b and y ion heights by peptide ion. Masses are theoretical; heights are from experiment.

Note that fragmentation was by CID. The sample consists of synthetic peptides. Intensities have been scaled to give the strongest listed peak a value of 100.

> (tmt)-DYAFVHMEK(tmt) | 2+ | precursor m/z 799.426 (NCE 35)
345.197|26.00 b1;
376.276|27.00 y1;
387.212|2.00 y4²⁺;
481.750|4.00 b6²⁺;
505.318|26.00 y2;
508.260|20.00 b2;
510.281|2.00 y6²⁺;
545.799|2.00 y7²⁺;
579.298|41.99 b3;
611.792|1.00 b8²⁺;
627.331|12.00 y8²⁺;
636.359|39.99 y3;
726.366|66.02 b4;
773.418|100.00 y4;
825.434|50.00 b5;
872.486|29.00 y5;
962.493|20.00 b6;
1019.555|24.00 y6;
1090.592|15.00 y7;
1093.534|11.00 b7;
1222.576|16.00 b8;
1253.655|15.00 y8

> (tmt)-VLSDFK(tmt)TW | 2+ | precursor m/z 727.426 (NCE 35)
329.239|48.00 b1;
442.323|26.00 b2;
506.769|3.00 y6²⁺;
529.355|10.00 b3;
563.311|1.00 y7²⁺;
574.858|66.02 b6²⁺;
625.381|56.01 b7²⁺;
644.382|100.00 b4;
663.403|13.00 y3;
791.450|6.00 b5;
810.471|72.02 y4;
925.498|8.00 y5;
1012.530|18.99 y6;
1125.614|18.99 y7

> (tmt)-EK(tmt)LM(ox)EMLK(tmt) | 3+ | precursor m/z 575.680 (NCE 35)
358.739|25.00 b2²⁺;
359.213|33.33 b1;
376.276|62.50 y1;
415.281|79.15 b3²⁺;
488.799|37.50 b4²⁺;
489.360|100.00 y2;
505.285|8.33 y6²⁺;
618.840|75.00 b6²⁺;
620.400|91.65 y3;
675.382|58.35 b7²⁺;
683.914|50.00 y7²⁺;
716.471|66.65 b2;
749.443|75.00 y4;
829.555|8.33 b3;
896.478|8.33 y5;
1009.562|8.33 y6

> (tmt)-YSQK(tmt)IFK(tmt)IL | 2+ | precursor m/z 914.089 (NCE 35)
393.234|5.00 b1;
480.266|2.00 b2;
483.295|1.00 b4²⁺;
539.837|2.00 b5²⁺;
602.444|9.00 y3;
608.324|3.00 b3;
610.431|3.00 y6²⁺;
613.371|4.00 b6²⁺;
674.460|4.00 y7²⁺;
717.976|15.00 y8²⁺;
749.512|16.00 y4;
792.000|100.00 b7²⁺;
848.542|64.99 b8²⁺;
862.596|10.00 y5;
965.582|13.00 b4;
1078.666|14.00 b5;
1219.854|5.00 y6;
1225.734|12.00 b6;
1347.913|3.00 y7;
1434.945|9.00 y8

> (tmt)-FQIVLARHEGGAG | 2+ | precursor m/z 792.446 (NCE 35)
377.239|42.99 b1;
390.162|2.00 y5;
434.225|2.00 y9²⁺;
505.297|62.99 b2;
527.221|20.00 y6;
529.340|30.00 b7²⁺;
597.869|30.00 b8²⁺;
604.331|3.00 y12²⁺;
618.381|58.98 b3;
662.390|100.00 b9²⁺;
683.322|21.00 y7;
690.901|18.01 b10²⁺;
717.450|79.98 b4;
719.412|27.00 b11²⁺;
754.359|71.00 y8;
830.534|40.99 b5;
867.443|50.00 y9;
901.571|32.01 b6;
966.512|71.00 y10;
1057.672|24.00 b7;
1079.596|42.99 y11;
1194.731|2.00 b8;
1207.654|43.99 y12

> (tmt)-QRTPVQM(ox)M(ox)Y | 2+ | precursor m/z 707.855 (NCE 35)
329.117|20.00 y2;
358.229|20.00 b1;
470.282|39.99 b6²⁺;
476.152|20.00 y3;
514.330|39.99 b2;
543.800|100.00 b7²⁺;
604.211|39.99 y4;
615.378|39.99 b3;
617.318|100.00 b8²⁺;
800.332|39.99 y6;
811.499|60.01 b5;
901.379|20.00 y7;
939.557|60.01 b6